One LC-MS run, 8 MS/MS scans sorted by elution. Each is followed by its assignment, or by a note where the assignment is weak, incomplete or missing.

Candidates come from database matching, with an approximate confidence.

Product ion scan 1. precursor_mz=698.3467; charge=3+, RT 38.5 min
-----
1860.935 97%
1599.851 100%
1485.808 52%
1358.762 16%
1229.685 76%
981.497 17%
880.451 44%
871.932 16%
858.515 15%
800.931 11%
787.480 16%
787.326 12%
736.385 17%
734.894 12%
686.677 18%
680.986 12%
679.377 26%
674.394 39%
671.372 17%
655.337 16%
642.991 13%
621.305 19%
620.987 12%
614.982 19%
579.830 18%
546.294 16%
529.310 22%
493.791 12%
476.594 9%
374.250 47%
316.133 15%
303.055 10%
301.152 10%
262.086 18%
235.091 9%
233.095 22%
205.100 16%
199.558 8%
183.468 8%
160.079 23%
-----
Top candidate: MTTC[Carbamidomethyl]NQQATAQALKGDARK 0.99
Share of listed intensity explained: 74% | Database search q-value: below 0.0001 | Measured neutral mass: 2092.018 Da
Fragment assignments: [(1599.851, "y15"), (1860.935, "y17"), (1229.685, "y12"), (1485.808, "y14"), (374.250, "y3"), (880.451, "y16^2"), (674.394, "y6"), (679.377, "y13^2"), (233.095, "b2"), (529.310, "y10^2"), (579.830, "y11^2"), (262.086, "int. TC[Carbamidomethyl]"), (981.497, "y18^2"), (205.100, "a2"), (871.932, "y16-NH3^2"), (546.294, "y5"), (787.480, "y7"), (858.515, "y8"), (316.133, "b3-H2O"), (734.894, "y14-NH3^2"), (493.791, "y9^2"), (301.152, "int. QAT")]

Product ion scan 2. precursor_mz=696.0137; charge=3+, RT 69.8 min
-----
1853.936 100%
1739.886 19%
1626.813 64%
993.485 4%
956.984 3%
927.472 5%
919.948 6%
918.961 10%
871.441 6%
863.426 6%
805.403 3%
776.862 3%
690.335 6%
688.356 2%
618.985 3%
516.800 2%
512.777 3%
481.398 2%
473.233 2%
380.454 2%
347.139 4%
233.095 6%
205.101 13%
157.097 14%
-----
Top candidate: TMNLGTVSEERRSVESYK 0.60
Measured neutral mass: 2085.019 Da
Fragment assignments: [(1853.936, "y16"), (1626.813, "y14"), (1739.886, "y15"), (205.101, "a2"), (918.961, "y16-NH3^2"), (690.335, "prec-NH3^3"), (233.095, "b2"), (927.472, "y16^2"), (347.139, "b3"), (512.777, "y8^2"), (805.403, "y14-NH3^2")]

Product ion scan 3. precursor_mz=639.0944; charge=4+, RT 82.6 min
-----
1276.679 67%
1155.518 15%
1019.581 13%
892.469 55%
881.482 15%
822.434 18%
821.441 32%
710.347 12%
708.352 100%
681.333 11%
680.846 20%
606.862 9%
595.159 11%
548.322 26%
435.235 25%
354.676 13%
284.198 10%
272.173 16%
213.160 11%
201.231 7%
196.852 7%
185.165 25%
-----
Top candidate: VIALC[Carbamidomethyl]HQAKTPVGNTAAIC[Carbamidomethyl]IYPR 0.90
Share of listed intensity explained: 64% | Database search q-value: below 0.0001 | Measured neutral mass: 2552.348 Da
Fragment assignments: [(708.352, "y5"), (892.469, "y7"), (821.441, "y6"), (548.322, "y4"), (435.235, "y3"), (185.165, "a2"), (822.434, "b7"), (272.173, "y2"), (354.676, "y5^2"), (213.160, "b2"), (284.198, "b3")]

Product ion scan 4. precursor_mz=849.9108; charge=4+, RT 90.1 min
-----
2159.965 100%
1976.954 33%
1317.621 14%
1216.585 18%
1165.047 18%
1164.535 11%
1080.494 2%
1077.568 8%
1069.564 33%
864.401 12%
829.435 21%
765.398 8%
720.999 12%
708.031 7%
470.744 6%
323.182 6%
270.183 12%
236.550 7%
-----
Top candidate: SRLVEVAEGQPAPGDYPAC[Carbamidomethyl]LVANENYHHFR 0.60
Measured neutral mass: 3395.614 Da
Fragment assignments: [(2159.965, "y18"), (1069.564, "b10"), (864.401, "y14^2"), (1164.535, "y20^2"), (1080.494, "y18^2")]

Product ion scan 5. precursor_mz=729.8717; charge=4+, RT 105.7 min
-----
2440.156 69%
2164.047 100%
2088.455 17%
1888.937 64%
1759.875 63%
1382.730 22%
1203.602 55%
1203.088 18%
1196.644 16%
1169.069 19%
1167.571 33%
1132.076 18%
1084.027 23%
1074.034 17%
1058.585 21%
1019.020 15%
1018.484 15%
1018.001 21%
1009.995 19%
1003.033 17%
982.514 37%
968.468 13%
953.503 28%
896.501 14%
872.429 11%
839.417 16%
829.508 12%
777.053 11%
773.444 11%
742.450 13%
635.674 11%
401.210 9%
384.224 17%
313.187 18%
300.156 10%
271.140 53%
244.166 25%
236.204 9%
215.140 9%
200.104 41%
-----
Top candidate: AQALQAAVEGNVNHMWTISC[Carbamidomethyl]LQLHPK 0.90
Share of listed intensity explained: 41% | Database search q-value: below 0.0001 | Measured neutral mass: 2915.458 Da
Fragment assignments: [(2164.047, "y18"), (271.140, "b3"), (200.104, "b2"), (982.514, "y8"), (1167.571, "y20^2"), (244.166, "y2"), (1382.730, "y11"), (1018.001, "y17^2"), (1203.088, "y21^2"), (313.187, "int. QAL"), (384.224, "b4"), (1196.644, "y10"), (300.156, "int. AVE")]

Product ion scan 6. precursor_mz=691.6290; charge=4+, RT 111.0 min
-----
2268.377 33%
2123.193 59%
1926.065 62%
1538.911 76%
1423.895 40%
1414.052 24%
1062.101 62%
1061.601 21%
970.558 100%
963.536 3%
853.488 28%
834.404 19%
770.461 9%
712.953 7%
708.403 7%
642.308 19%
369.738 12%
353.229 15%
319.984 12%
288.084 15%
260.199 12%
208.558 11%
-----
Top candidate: AVLGDDAPVNSWDLVLKPENLEKLK 0.90
Share of listed intensity explained: 54% | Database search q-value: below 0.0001 | Measured neutral mass: 2762.487 Da
Fragment assignments: [(970.558, "y8"), (1538.911, "y13"), (1926.065, "y16"), (1423.895, "y12"), (1061.601, "y18^2"), (642.308, "b7"), (288.084, "int. GDD"), (260.199, "y2"), (963.536, "y16^2")]

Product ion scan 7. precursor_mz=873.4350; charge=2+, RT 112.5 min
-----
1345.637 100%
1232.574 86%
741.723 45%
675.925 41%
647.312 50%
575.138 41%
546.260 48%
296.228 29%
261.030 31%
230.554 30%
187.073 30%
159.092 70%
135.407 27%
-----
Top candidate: TLWINGDWITGQGER 0.90
Share of listed intensity explained: 61% | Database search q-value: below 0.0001 | Measured neutral mass: 1744.855 Da
Fragment assignments: [(1345.637, "y12"), (1232.574, "y11"), (159.092, "Imm-W"), (647.312, "y6"), (546.260, "y5"), (187.073, "int. GE")]

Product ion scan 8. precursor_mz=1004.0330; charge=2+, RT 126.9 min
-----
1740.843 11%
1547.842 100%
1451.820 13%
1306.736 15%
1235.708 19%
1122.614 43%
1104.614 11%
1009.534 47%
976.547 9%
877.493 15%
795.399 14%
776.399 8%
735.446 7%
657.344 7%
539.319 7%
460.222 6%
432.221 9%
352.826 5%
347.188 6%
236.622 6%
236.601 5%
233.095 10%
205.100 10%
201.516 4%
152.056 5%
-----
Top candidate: TMLNPGSALLTLSYLGAER 0.90
Share of listed intensity explained: 74% | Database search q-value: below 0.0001 | Measured neutral mass: 2006.051 Da
Fragment assignments: [(1547.842, "y15"), (1009.534, "y9"), (1122.614, "y10"), (1235.708, "y11"), (1306.736, "y12"), (795.399, "y7"), (1104.614, "y10-H2O"), (233.095, "b2"), (205.100, "a2"), (432.221, "y4"), (539.319, "int. PGSALL"), (460.222, "b4")]

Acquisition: The sample analysed here came from Salmonella enterica subsp. enterica serovar Typhimurium str. 14028S. Experimental condition: strain: 14028s (NCTC 12023); genotype: wild type; material: whole cell lysate; treatment: growth temperature 20 °C; medium: LB medium. Digestion was done with trypsin. Measured on Q Exactive.